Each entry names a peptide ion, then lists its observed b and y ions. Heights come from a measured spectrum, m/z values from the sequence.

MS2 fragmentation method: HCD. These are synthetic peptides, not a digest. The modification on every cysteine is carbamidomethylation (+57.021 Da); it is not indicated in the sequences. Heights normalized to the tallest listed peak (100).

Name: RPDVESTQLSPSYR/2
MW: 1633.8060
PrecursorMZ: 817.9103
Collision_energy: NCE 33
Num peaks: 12
175.1190 55 y1
254.1611 45 b2
369.1881 100 b3
597.2991 21 b5
913.4374 14 b8
1038.5215 21 y9
1113.5535 45 b10
1167.5641 26 y10
1266.6324 85 y11
1381.6594 32 y12
1460.7015 16 b13
1478.7122 52 y13

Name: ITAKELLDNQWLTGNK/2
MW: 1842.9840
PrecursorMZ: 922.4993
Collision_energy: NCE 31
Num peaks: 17
147.1128 21 y1
215.1390 22 b2
261.1557 13 y2
318.1772 60 y3
414.2711 22 b4
419.2249 100 y4
532.3090 62 y5
543.3137 75 b5
656.3978 53 b6
718.3882 22 y6
769.4818 23 b7
779.9149 12 y13²⁺
960.4897 23 y8
1075.5167 61 y9
1188.6007 78 y10
1301.6848 45 y11
1430.7274 16 y12

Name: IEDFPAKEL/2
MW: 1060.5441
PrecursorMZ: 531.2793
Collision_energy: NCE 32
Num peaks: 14
132.1019 9 y1
243.1339 66 b2
279.1683 5 y5²⁺
352.7025 1 y6²⁺
358.1609 50 b3
389.2395 35 y3
460.2766 7 y4
505.2293 3 b4
557.3293 100 y5
704.3978 30 y6
801.4141 4 b7
819.4247 30 y7
930.4567 13 b8
948.4673 24 y8

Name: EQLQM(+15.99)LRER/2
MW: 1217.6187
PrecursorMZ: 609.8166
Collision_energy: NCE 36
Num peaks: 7
175.1190 100 y1
258.1085 84 b2
304.1616 19 y2
371.1925 18 b3
460.2627 4 y3
545.2953 23 y8²⁺
573.3467 8 y4

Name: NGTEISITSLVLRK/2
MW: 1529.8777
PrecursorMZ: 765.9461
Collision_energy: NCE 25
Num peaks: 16
147.1128 20 y1
273.1194 20 b3
402.1619 34 b4
416.2980 14 y3
515.2460 28 b5
515.3664 16 y4
628.4504 15 y5
680.4139 34 y12²⁺
692.8934 14 b13²⁺
715.4825 28 y6
816.5302 71 y7
929.6143 24 y8
1016.6462 100 y9
1129.7303 51 y10
1258.7729 23 y11
1384.7794 14 b13

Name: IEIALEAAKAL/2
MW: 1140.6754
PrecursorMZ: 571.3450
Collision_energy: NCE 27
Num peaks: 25
132.1019 8 y1
203.1390 12 y2
243.1339 100 b2
331.2340 13 y3
356.2180 24 b3
358.2211 3 y7²⁺
393.7396 1 y8²⁺
402.2711 9 y4
427.2551 28 b4
450.2816 9 y9²⁺
470.2791 3 b9²⁺
473.3082 18 y5
505.7977 5 b10²⁺
514.8030 1 y10²⁺
540.3392 6 b5
602.3508 33 y6
669.3818 4 b6
715.4349 34 y7
740.4189 4 b7
786.4720 47 y8
811.4560 7 b8
899.5560 53 y9
939.5510 3 b9
1010.5881 10 b10
1028.5986 12 y10

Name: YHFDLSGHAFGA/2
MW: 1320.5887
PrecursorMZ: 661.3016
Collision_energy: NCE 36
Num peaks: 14
147.0764 3 y2
294.1448 7 y3
301.1295 100 b2
448.1979 15 b3
479.2143 21 b8²⁺
502.2408 6 y5
514.7328 5 b9²⁺
559.2623 5 y6
563.2249 9 b4
646.2944 4 y7
676.3090 6 b5
763.3409 4 b6
820.3624 23 b7
1021.4738 9 y10

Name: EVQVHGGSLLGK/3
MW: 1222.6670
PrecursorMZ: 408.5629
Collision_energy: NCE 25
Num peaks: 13
147.1128 17 y1
159.1128 5 y3²⁺
204.1343 26 y2
229.1183 8 b2
317.2183 21 y3
384.7218 100 y8²⁺
430.3024 4 y4
434.2560 81 y9²⁺
498.2853 62 y10²⁺
547.8195 13 y11²⁺
574.3559 4 y6
631.3774 42 y7
768.4363 19 y8

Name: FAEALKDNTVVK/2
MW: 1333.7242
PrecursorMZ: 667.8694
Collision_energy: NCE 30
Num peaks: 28
147.1128 77 y1
219.1128 99 b2
246.1812 92 y2
345.2496 9 y3
348.1554 61 b3
402.2347 6 y7²⁺
419.1925 61 b4
446.2973 5 y4
458.7767 7 y8²⁺
494.2953 39 y9²⁺
495.7482 13 b9²⁺
532.2766 25 b5
545.2824 6 b10²⁺
558.8166 87 y10²⁺
560.3402 29 y5
594.3351 79 y11²⁺
660.3715 7 b6
675.3672 60 y6
775.3985 18 b7
803.4622 100 y7
889.4414 7 b8
916.5462 64 y8
987.5833 53 y9
990.4891 36 b9
1089.5575 38 b10
1116.6259 39 y10
1187.6631 6 y11
1188.6259 20 b11

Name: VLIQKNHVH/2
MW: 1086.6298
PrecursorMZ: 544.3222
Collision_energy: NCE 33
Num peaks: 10
156.0768 100 y1
213.1598 59 b2
438.2459 50 y7²⁺
494.7880 19 y8²⁺
506.2470 14 y4
634.3420 34 y5
762.4006 24 y6
833.4992 20 b7
875.4846 53 y7
932.5676 25 b8